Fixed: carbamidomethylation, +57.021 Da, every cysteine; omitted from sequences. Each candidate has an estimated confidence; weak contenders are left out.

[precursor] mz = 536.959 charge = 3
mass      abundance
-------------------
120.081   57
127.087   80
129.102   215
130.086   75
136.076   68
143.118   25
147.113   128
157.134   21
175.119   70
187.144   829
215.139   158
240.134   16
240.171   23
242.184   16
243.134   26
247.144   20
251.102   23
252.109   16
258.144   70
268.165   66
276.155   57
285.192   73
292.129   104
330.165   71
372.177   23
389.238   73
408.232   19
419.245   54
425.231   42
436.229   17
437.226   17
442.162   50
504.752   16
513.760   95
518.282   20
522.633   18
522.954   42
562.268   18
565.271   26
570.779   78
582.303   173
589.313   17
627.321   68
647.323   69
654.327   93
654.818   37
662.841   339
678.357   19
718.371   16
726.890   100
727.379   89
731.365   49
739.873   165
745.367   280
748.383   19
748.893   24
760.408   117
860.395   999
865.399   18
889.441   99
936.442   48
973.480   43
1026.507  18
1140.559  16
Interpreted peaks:
ion	m/z
y1	147.113
y2	276.155
y3	389.238
y4	518.282
y5	647.323
y6	760.408
y7	889.441
y8	1026.507
y8++	513.760
y9	1140.559
y9++	570.779
y10++	627.321
y11++	662.841
y12++	726.890
b2	285.192
b7++	425.231
y1-NH3	130.086
y2-H2O	258.144
y7-H2O++	436.229
y8-H2O++	504.752
y9-NH3++	562.268
y11-NH3++	654.327
y12-NH3++	718.371
b2-NH3	268.165
a1	129.102
EIE internal	372.177
Suggested sequence: (carb)-IKALNHEIEELEK
Confidence in the match: 99%
Formula: C70H117N19O24; Calculated mass: 1607.8519 Da; Explained intensity: 34%; Cleavages seen: 12 of 12; From protein: Structural maintenance of chromosomes protein 2 (SMC2, O95347); Protein positions: 274-286; Taxon: Homo sapiens; Observed mass: 1607.855 Da; Order not fixed by the main ion series: none
Likely interfering peptide: TLDYYMLR [z=2] - y1 175.119, b2 215.139, b3 330.165, y3 419.245, y4 582.303, y5 745.367, y6 860.395, y7 973.480

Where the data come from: Derived from Homo sapiens. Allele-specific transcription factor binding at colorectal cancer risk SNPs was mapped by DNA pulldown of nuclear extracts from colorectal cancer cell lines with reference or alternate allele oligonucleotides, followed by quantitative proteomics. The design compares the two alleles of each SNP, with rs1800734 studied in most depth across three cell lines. For digestion, trypsin was used. Fragmented using HCD.